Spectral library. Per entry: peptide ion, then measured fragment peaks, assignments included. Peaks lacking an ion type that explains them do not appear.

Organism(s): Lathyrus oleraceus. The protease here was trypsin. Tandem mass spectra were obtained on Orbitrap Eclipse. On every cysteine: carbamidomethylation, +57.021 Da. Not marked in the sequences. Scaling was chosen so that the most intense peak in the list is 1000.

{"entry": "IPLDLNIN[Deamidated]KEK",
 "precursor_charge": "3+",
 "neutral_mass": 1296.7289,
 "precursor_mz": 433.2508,
 "peak_mz": [1087.597, 974.513, 957.484, 956.500, 859.490, 746.404, 729.378, 666.378, 632.362, 592.831, 553.297, 544.304, 519.278, 501.268, 487.763, 456.246, 439.256, 430.248, 411.261, 404.251, 395.556, 386.239, 373.173, 343.162, 326.171, 276.156, 258.147, 211.144, 183.149, 147.113, 130.086, 129.102, 88.039],
 "rel_int": [317, 712, 134, 64, 333, 435, 141, 102, 435, 408, 268, 208, 726, 107, 178, 129, 341, 110, 145, 450, 387, 88, 111, 241, 872, 215, 232, 313, 1000, 281, 242, 539, 70],
 "ann": ["y(9)", "y(8)", "y(8)-NH3", "y(8)-H2O", "y(7)", "y(6)", "y(6)-NH3", "b(6)", "y(5)", "y(10)^2", "int(PLDLN)", "y(9)^2", "y(4)", "y(4)-H2O", "y(8)^2", "int(LDLN)", "b(4)", "y(7)^2", "a(4)", "y(3)", "y(10)^3", "y(3)-H2O", "int(N[Deamidated]KE)", "int(DLN)", "int(PLD)", "y(2)", "y(2)-H2O", "b(2)", "a(2)", "y(1)", "y(1)-NH3", "y(1)-H2O", "immonium D"]}
Reliability: 0.99

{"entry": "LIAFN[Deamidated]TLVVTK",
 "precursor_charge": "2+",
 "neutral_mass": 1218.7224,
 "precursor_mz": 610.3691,
 "peak_mz": [1106.645, 993.563, 975.552, 922.526, 904.517, 775.457, 757.440, 660.430, 559.383, 461.767, 446.298, 435.190, 429.236, 364.153, 347.229, 332.197, 330.167, 314.208, 312.157, 298.213, 248.161, 230.150, 227.176, 219.113, 213.160, 199.181, 191.118, 185.128, 157.133, 147.113, 130.086, 129.102, 120.081, 86.096],
 "rel_int": [37, 784, 34, 324, 18, 405, 19, 185, 62, 27, 87, 15, 81, 12, 143, 13, 37, 17, 34, 151, 83, 13, 365, 29, 12, 1000, 86, 24, 26, 31, 29, 29, 96, 247],
 "ann": ["y(10)", "y(9)", "y(9)-H2O", "y(8)", "y(8)-H2O", "y(7)", "y(7)-H2O", "y(6)", "y(5)", "y(8)^2", "y(4)", "int(AFN[Deamidated]T)", "int(N[Deamidated]TLV)", "int(FN[Deamidated]T)", "y(3)", "int(IAF)", "int(N[Deamidated]TL)", "int(TLV)", "int(N[Deamidated]TL-H2O)", "b(3)", "y(2)", "y(2)-H2O", "b(2)", "int(AF)", "int(LV)", "a(2)", "int(AF-CO)", "int(IA)", "int(IA-CO)", "y(1)", "y(1)-NH3", "y(1)-H2O", "immonium F", "immonium L/I"]}
Reliability: 0.99

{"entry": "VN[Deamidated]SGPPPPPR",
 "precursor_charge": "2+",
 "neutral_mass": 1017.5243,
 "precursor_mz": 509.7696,
 "peak_mz": [919.462, 804.435, 786.424, 717.404, 660.383, 650.314, 563.330, 553.263, 546.303, 535.255, 525.266, 500.764, 466.277, 460.236, 456.210, 451.233, 449.251, 438.198, 428.215, 369.224, 359.205, 359.157, 357.140, 352.198, 341.145, 331.160, 330.695, 302.135, 284.124, 282.169, 274.139, 272.171, 260.088, 252.135, 242.077, 215.102, 203.066, 195.113, 185.055, 175.119, 175.071, 167.117, 155.081, 127.086],
 "rel_int": [219, 194, 16, 443, 460, 14, 1000, 25, 32, 20, 15, 55, 548, 45, 25, 21, 27, 19, 31, 171, 55, 25, 28, 21, 51, 20, 786, 69, 52, 253, 17, 53, 29, 30, 77, 107, 34, 32, 11, 76, 41, 16, 82, 118],
 "ann": ["y(9)", "y(8)", "y(8)-H2O", "y(7)", "y(6)", "b(7)", "y(5)", "b(6)", "y(5)-NH3", "b(6)-H2O", "a(6)", "precursor-H2O^2", "y(4)", "y(9)^2", "b(5)", "y(9)-H2O^2", "y(4)-NH3", "b(5)-H2O", "a(5)", "y(3)", "y(7)^2", "b(4)", "int(N[Deamidated]SGP)", "y(3)-NH3", "b(4)-H2O", "a(4)", "y(6)^2", "b(3)", "b(3)-H2O", "y(5)^2", "a(3)", "y(2)", "int(N[Deamidated]SG)", "int(GPP)", "int(N[Deamidated]SG-H2O)", "b(2)", "int(N[Deamidated]S)", "int(PP)", "int(N[Deamidated]S-H2O)", "y(1)", "int(N[Deamidated]S-CO)", "int(PP-CO)", "int(GP)", "int(GP-CO)"]}
Reliability: 0.99

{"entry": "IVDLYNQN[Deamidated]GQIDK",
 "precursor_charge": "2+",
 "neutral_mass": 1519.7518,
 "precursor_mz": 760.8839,
 "peak_mz": [1308.613, 1291.579, 1193.574, 1080.494, 1063.477, 917.428, 901.404, 900.408, 803.378, 786.367, 785.376, 752.359, 675.332, 658.315, 657.328, 560.305, 503.284, 491.248, 441.273, 414.201, 413.276, 392.182, 375.225, 328.187, 301.114, 299.173, 278.115, 277.154, 262.140, 249.160, 242.151, 229.118, 215.102, 213.160, 201.123, 185.165, 147.113, 136.075, 130.086, 129.102],
 "rel_int": [107, 30, 60, 333, 66, 461, 106, 104, 90, 215, 52, 39, 465, 68, 47, 315, 28, 60, 101, 31, 142, 105, 89, 1000, 64, 39, 47, 40, 256, 66, 24, 63, 37, 303, 155, 842, 88, 153, 55, 90],
 "ann": ["y(11)", "y(11)-NH3", "y(10)", "y(9)", "y(9)-NH3", "y(8)", "y(8)-NH3 13C", "y(8)-NH3", "y(7)", "y(7)-NH3", "y(7)-H2O", "precursor-NH3^2", "y(6)", "y(6)-NH3", "y(6)-H2O", "y(5)", "y(4)", "int(VDLY)", "b(4)", "int(N[Deamidated]GQI)", "a(4)", "int(DLY)", "y(3)", "b(3)", "int(QN[Deamidated]G)", "int(GQI)", "int(YN)", "int(LY)", "y(2)", "int(LY-CO)", "int(QI)", "int(DL)", "int(VD)", "b(2)", "int(DL-CO)", "a(2)", "y(1)", "immonium Y", "y(1)-NH3", "y(1)-H2O"]}
Reliability: 0.99

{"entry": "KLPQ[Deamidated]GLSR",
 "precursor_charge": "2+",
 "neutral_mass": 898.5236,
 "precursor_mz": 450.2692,
 "peak_mz": [771.438, 658.354, 641.328, 640.343, 561.301, 543.285, 484.242, 432.257, 397.212, 386.221, 329.680, 320.675, 284.124, 262.150, 258.144, 245.124, 242.186, 227.102, 225.160, 224.175, 214.191, 201.123, 199.107, 175.119, 173.128, 158.092, 101.107, 86.096, 84.080],
 "rel_int": [104, 1000, 34, 36, 139, 16, 11, 203, 27, 12, 314, 12, 26, 13, 22, 14, 61, 36, 22, 50, 14, 20, 41, 64, 25, 17, 17, 150, 314],
 "ann": ["y(7)", "y(6)", "y(6)-NH3", "y(6)-H2O", "y(5)", "y(5)-H2O", "int(PQ[Deamidated]GLS)", "y(4)", "int(LPQ[Deamidated]G)", "y(7)^2", "y(6)^2", "y(6)-H2O^2", "int(PQ[Deamidated]G)", "y(2)", "int(GLS)", "y(2)-NH3", "b(2)", "int(PQ[Deamidated])", "b(2)-NH3", "b(2)-H2O", "a(2)", "int(LS)", "int(PQ[Deamidated]-CO)", "y(1)", "int(LS-CO)", "y(1)-NH3", "a(1)", "immonium L/I", "immonium K-NH3"]}
Reliability: 0.99

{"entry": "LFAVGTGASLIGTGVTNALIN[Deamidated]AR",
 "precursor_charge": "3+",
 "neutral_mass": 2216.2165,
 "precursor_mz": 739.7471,
 "peak_mz": [1300.724, 1282.714, 1227.680, 1187.640, 1169.630, 1130.620, 1029.571, 972.550, 917.508, 899.500, 889.517, 873.481, 856.461, 855.469, 804.427, 786.417, 772.434, 717.398, 699.391, 658.391, 646.352, 628.344, 589.341, 587.353, 571.327, 474.269, 431.266, 403.272, 361.184, 344.157, 332.198, 329.183, 318.183, 287.136, 261.160, 246.156, 233.165, 216.098, 201.124, 198.087, 175.119, 159.076, 141.066, 120.081],
 "rel_int": [108, 78, 37, 434, 170, 113, 294, 139, 154, 137, 27, 657, 53, 33, 65, 157, 344, 46, 74, 230, 26, 26, 32, 259, 44, 309, 73, 86, 392, 45, 399, 28, 38, 75, 379, 1000, 431, 66, 28, 66, 123, 27, 26, 168],
 "ann": ["y(13)", "y(13)-H2O", "b(14)-H2O", "y(12)", "y(12)-H2O", "y(11)", "y(10)", "y(9)", "b(10)", "b(10)-H2O", "a(10)", "y(8)", "y(8)-NH3", "y(8)-H2O", "b(9)", "b(9)-H2O", "y(7)", "b(8)", "b(8)-H2O", "y(6)", "b(7)", "b(7)-H2O", "b(6)", "y(5)", "b(6)-H2O", "y(4)", "b(4)", "a(4)", "y(3)", "y(3)-NH3", "b(3)", "int(AVGT)", "int(FAV)", "int(TNA)", "b(2)", "y(2)", "a(2)", "int(TN)", "int(SL)", "int(TN-H2O)", "y(1)", "int(GT)", "int(GT-H2O)", "immonium F"]}
Reliability: 0.99